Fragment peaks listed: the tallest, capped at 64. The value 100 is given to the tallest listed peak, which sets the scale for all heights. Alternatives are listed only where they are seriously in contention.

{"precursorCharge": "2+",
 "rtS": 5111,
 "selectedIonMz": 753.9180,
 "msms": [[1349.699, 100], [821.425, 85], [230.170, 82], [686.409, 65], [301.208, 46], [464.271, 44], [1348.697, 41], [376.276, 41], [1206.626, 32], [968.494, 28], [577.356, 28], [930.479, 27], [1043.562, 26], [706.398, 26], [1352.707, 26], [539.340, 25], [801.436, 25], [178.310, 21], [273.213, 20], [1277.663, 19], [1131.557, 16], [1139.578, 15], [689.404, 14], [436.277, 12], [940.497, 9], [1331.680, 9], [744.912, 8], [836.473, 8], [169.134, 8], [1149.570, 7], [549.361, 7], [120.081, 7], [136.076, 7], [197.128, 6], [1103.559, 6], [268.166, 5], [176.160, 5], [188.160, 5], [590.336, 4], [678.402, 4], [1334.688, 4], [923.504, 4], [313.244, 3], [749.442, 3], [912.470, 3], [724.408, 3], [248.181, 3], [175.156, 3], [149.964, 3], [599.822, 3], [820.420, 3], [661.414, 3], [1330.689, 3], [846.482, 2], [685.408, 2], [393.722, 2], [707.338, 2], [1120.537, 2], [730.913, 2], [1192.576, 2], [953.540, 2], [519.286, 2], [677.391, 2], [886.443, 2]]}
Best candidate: [+229.1629]-AYLEDFYK[+229.1629]
Certainty: 99%
Mods: a TMT 6/10/11-plex tag on the N-terminus and a TMT 6/10/11-plex tag on K8; Chemical formula: C67[13C]8H109N11[15N]2O19; Explained intensity: 66%; Bond coverage: 7 of 7
Marked peaks: 120.081 (imm. F); 136.076 (imm. Y); 230.170 (intact tag); 273.213 (a1); 301.208 (b1); 376.276 (y1); 436.277 (a2); 464.271 (b2); 539.340 (y2); 549.361 (a3); 577.356 (b3); 678.402 (a4); 686.409 (y3); 706.398 (b4); 744.912 (prec-H2O²⁺); 801.436 (y4); 821.425 (b5); 912.470 (y5-H2O); 930.479 (y5); 940.497 (a6); 968.494 (b6); 1043.562 (y6); 1103.559 (a7); 1131.557 (b7); 1206.626 (y7)

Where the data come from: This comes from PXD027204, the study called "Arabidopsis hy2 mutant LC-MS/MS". Sampled organism(s): Arabidopsis thaliana. Sample conditions: strain: Col-4; material: seedlings; genotype: wild type; medium: half-strength Murashige and Skoog, 1% sucrose, agar; fraction: 5. Digestion: trypsin. Spectra were acquired by HCD fragmentation; the instrument was Orbitrap Fusion Lumos.